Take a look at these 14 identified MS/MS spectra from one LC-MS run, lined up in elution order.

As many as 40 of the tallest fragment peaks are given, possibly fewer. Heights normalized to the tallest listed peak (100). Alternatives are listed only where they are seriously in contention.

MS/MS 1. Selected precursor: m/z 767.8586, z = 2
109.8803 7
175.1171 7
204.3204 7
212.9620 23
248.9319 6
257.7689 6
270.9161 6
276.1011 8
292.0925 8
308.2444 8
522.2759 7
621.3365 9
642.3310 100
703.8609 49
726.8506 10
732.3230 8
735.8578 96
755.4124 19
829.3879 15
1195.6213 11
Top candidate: M(ox)QNDM(ox)KLPQNQR
Est. probability: 90%
Also possible: none in contention
Annotation:
* 175.1171 = y1
* 276.1011 = b2
* 642.3310 = y5
* 735.8578 = p-CH4SO++
* 755.4124 = y6
* 829.3879 = b7-CH4SO
* 1195.6213 = y10-CH4SO

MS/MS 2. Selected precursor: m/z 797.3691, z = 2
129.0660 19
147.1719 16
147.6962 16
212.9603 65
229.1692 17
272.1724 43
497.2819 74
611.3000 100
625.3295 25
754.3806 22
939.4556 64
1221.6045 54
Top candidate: GAEDPGQGQEQPGAPR
Est. probability: 90%
Also possible: none in contention
Annotation:
* 129.0660 = b2
* 272.1724 = y2
* 497.2819 = y5
* 611.3000 = y12++
* 625.3295 = y6
* 754.3806 = y7
* 939.4556 = y9
* 1221.6045 = y12

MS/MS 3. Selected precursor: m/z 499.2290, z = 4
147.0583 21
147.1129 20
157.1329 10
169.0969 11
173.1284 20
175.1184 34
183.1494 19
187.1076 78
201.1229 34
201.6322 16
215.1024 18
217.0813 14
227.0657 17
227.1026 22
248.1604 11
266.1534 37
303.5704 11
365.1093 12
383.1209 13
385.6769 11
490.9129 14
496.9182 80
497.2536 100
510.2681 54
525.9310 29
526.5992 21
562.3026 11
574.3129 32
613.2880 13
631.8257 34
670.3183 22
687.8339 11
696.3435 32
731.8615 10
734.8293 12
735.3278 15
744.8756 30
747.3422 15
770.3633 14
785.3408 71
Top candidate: EDC(pam)SPEDKPYIDEARR
Est. probability: 99%
Also possible: none in contention
Annotation:
* 175.1184 = y1
* 201.6322 = y3++
* 217.0813 = a2
* 227.0657 = b2-H2O
* 227.1026 = PE internal
* 266.1534 = y4++
* 496.9182 = y12+++
* 497.2536 = y12+++ isotope
* 510.2681 = y8++
* 525.9310 = y13+++
* 574.3129 = y9++
* 631.8257 = y10++
* 687.8339 = y11-NH3++
* 696.3435 = y11++
* 744.8756 = y12++

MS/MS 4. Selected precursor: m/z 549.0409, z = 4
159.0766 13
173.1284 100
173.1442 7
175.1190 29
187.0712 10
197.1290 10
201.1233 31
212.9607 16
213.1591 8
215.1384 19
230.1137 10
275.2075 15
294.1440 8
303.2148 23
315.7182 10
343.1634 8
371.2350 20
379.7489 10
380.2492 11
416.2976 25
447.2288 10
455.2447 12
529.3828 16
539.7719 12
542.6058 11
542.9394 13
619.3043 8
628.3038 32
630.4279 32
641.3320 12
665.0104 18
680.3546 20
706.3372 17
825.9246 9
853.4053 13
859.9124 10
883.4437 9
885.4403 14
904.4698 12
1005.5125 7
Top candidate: SLAGVDYKPVSATGAEEKDKK
Est. probability: 90%
Also possible: none in contention
Annotation:
* 173.1284 = a2
* 201.1233 = b2
* 230.1137 = ATG internal
* 275.2075 = y2
* 641.3320 = y18+++
* 665.0104 = y19+++
* 680.3546 = y13++
* 706.3372 = b7
* 825.9246 = y15++
* 883.4437 = y16++
* 904.4698 = y8
* 1005.5125 = y9

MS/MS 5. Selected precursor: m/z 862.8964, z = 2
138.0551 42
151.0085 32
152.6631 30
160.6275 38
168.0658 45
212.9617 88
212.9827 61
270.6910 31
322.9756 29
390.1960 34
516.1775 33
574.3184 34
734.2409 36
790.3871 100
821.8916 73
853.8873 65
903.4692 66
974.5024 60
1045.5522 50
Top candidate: QQEM(ox)M(ox)AALTDAIQDK
Est. probability: 90%
Also possible: none in contention
Annotation:
* 390.1960 = y3
* 516.1775 = b4-NH3
* 574.3184 = y5
* 734.2409 = b6-NH3
* 790.3871 = y7
* 853.8873 = p-H2O++
* 903.4692 = y8
* 974.5024 = y9
* 1045.5522 = y10

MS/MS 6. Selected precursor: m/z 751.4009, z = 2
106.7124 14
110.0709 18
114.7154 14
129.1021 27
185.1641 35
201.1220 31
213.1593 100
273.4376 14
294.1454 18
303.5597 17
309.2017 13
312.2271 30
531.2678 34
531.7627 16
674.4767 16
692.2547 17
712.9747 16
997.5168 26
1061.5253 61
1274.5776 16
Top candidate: VLVEPDAASGVAVM(ox)K
Est. probability: 90%
Also possible: none in contention
Annotation:
* 129.1021 = y1-H2O
* 185.1641 = a2
* 213.1593 = b2
* 294.1454 = y2
* 312.2271 = b3
* 531.2678 = y11++
* 1061.5253 = y11

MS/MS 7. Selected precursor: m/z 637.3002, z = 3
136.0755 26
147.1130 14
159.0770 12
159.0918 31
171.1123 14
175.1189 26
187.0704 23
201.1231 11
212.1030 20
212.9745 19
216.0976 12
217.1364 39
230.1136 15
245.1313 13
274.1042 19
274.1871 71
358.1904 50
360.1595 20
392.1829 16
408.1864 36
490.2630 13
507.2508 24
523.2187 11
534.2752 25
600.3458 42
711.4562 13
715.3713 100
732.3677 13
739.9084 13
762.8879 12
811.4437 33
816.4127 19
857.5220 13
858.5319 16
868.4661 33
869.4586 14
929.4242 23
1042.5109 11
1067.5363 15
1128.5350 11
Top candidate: MLDYLQGSGETPQTDVR
Est. probability: 90%
Also possible: none in contention
Annotation:
* 136.0755 = imm Y
* 159.0770 = GE-CO internal
* 175.1189 = y1
* 187.0704 = GE internal
* 212.1030 = QT-H2O internal
* 217.1364 = a2
* 230.1136 = QT internal
* 245.1313 = b2
* 274.1042 = SGE internal
* 274.1871 = y2
* 358.1904 = y6++
* 360.1595 = b3
* 392.1829 = LDY internal
* 490.2630 = y4
* 523.2187 = b4
* 715.3713 = y6
* 816.4127 = y7
* 1128.5350 = y11-H2O
Another precursor seems to contribute: AGGHGPFSFALGPNPTVQR (3+, m/z 637.33): y5 600.3458, y7 811.4437, y8 868.4661, b10 929.4242, b11 1042.5109

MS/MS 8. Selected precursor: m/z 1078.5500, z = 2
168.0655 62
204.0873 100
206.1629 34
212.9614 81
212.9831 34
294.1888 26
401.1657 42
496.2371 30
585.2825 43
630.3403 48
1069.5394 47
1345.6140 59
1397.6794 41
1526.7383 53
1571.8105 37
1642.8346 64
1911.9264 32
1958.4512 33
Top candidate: SPESIALIWERDEPGTEVK
Est. probability: 90%
Also possible: none in contention
Annotation:
* 401.1657 = b4
* 496.2371 = b5-H2O
* 585.2825 = b6
* 630.3403 = y6
* 1069.5394 = p-H2O++
* 1345.6140 = y11
* 1397.6794 = b12
* 1526.7383 = b13
* 1571.8105 = y13
* 1642.8346 = y14

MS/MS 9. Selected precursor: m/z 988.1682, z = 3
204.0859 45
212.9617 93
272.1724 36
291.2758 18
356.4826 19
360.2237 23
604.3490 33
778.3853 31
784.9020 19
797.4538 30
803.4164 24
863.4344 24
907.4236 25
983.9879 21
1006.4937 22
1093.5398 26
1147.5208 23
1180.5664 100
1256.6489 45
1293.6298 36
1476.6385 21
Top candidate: VAERLEVGM(ox)VGVNEGLISSVEC(pam)PFGGVK
Est. probability: 90%
Also possible: none in contention
Annotation:
* 360.2237 = y4
* 604.3490 = y6
* 778.3853 = y7
* 797.4538 = b7
* 907.4236 = y8
* 1006.4937 = y9
* 1093.5398 = y10
* 1180.5664 = y11
* 1256.6489 = b12
* 1293.6298 = y12

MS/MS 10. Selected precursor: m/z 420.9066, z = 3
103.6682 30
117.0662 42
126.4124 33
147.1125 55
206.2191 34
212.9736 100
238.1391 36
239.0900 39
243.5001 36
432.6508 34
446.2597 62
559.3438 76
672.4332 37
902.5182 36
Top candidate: GSTLTEILEGLK
Est. probability: 90%
Also possible: none in contention
Annotation:
* 117.0662 = a2
* 147.1125 = y1
* 446.2597 = y4
* 559.3438 = y5
* 672.4332 = y6
* 902.5182 = y8

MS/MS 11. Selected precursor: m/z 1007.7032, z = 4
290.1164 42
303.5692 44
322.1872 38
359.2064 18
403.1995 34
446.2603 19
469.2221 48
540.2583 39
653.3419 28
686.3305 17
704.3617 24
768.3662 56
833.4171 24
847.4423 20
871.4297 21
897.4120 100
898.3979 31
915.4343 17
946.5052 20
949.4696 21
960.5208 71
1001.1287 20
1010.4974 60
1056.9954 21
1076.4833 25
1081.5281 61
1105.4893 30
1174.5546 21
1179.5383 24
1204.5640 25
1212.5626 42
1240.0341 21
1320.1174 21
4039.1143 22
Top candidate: M(ox)AAISESNINLC(pam)GSHC(pam)GVSIGEDGPSQMALEDLAM(ox)FR
Est. probability: 90%
Also possible: none in contention
Annotation:
* 290.1164 = b3
* 322.1872 = y2
* 403.1995 = b4
* 469.2221 = y3
* 540.2583 = y4
* 653.3419 = y5
* 768.3662 = y6
* 833.4171 = y7-CH4SO
* 897.4120 = y7
* 1010.4974 = y8
* 1081.5281 = y9
* 1212.5626 = y10

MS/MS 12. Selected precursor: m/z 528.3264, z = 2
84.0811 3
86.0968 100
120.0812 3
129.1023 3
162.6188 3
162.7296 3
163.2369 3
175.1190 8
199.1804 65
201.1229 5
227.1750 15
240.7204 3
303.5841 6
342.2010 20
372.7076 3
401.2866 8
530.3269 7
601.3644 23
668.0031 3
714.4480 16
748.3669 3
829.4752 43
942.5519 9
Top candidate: LLDLAELLR
Est. probability: 99%
Also possible: none in contention
Annotation:
* 86.0968 = imm L/I
* 175.1190 = y1
* 199.1804 = a2
* 227.1750 = b2
* 342.2010 = b3
* 401.2866 = y3
* 530.3269 = y4
* 601.3644 = y5
* 714.4480 = y6
* 829.4752 = y7
* 942.5519 = y8

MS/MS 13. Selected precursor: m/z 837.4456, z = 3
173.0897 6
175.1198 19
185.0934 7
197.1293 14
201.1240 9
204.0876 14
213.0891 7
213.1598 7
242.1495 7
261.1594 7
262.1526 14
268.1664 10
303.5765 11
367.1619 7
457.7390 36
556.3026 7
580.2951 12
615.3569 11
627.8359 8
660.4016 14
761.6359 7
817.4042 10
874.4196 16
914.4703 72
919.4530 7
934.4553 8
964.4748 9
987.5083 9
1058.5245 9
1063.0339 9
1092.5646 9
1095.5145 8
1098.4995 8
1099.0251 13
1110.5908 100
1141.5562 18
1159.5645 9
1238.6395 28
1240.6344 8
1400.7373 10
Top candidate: KM(ox)DPWSLLATLGAPVPSDLQAQR
Est. probability: 90%
Also possible: none in contention
Annotation:
* 175.1198 = y1
* 185.0934 = PS internal
* 197.1293 = PV internal
* 201.1240 = SL internal
* 213.0891 = DP internal
* 242.1495 = LQ internal
* 268.1664 = APV internal
* 457.7390 = y8++
* 580.2951 = b10++
* 615.3569 = y5
* 627.8359 = b11-H2O++
* 817.4042 = y7
* 874.4196 = b7
* 914.4703 = y8
* 987.5083 = b8
* 1058.5245 = b9
* 1092.5646 = y10-H2O
* 1110.5908 = y10
* 1141.5562 = b10-H2O
* 1159.5645 = b10
* 1238.6395 = y12
* 1400.7373 = b13

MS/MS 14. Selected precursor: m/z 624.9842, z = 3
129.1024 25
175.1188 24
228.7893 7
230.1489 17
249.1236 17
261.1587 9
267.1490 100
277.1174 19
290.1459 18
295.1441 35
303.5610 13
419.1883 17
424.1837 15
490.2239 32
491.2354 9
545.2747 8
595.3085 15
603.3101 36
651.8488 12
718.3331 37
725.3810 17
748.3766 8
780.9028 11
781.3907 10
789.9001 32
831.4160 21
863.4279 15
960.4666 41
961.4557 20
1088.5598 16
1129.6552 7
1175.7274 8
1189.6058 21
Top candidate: FFEFLTKELDLAEDR
Est. probability: 99%
Also possible: none in contention
Annotation:
* 175.1188 = y1
* 230.1489 = TK internal
* 249.1236 = FE-CO internal
* 261.1587 = FL internal
* 267.1490 = a2
* 277.1174 = FE internal
* 290.1459 = y2
* 295.1441 = b2
* 419.1883 = y3
* 424.1837 = b3
* 490.2239 = y4
* 595.3085 = y10++
* 603.3101 = y5
* 651.8488 = y11++
* 718.3331 = y6
* 725.3810 = y12++
* 780.9028 = y13-H2O++
* 781.3907 = y13-NH3++
* 789.9001 = y13++
* 831.4160 = y7
* 863.4279 = y14++
* 960.4666 = y8
* 1088.5598 = y9
* 1189.6058 = y10

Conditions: Sample organism: Bos taurus. Sample details: strain: German Holstein; material: kidney cortex and medulla; medium: total mixed ration, 15% crude protein. Protease for the digest: trypsin. The mass spectrometer used for acquisition was Q Exactive HF.